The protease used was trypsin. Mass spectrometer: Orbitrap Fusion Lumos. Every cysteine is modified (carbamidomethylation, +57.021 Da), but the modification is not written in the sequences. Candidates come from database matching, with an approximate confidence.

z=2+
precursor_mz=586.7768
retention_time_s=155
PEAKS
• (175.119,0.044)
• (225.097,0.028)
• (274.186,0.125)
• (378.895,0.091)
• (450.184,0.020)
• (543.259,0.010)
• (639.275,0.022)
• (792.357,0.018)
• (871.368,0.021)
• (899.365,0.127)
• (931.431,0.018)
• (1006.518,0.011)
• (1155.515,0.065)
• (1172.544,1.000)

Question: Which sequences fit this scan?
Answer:
- SHREEMEVR (0.99)

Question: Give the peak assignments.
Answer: 175.12 -> y_1; 274.19 -> y_2; 792.36 -> y_6; 543.26 -> y_8^2; 225.10 -> b_2; 639.28 -> b_5; 899.37 -> b_7; 450.18 -> b_7^2; 931.43 -> y_7-17; 871.37 -> a_7; 1172.54 -> precursor

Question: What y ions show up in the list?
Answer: y1, y2, y6 and y8.

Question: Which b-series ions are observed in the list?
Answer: b2, b5 and b7.

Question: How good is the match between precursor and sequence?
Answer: Against the calculated m/z of 586.7775, the error is -1.2 ppm.

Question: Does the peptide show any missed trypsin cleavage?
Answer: Count: 1. Location: after R3.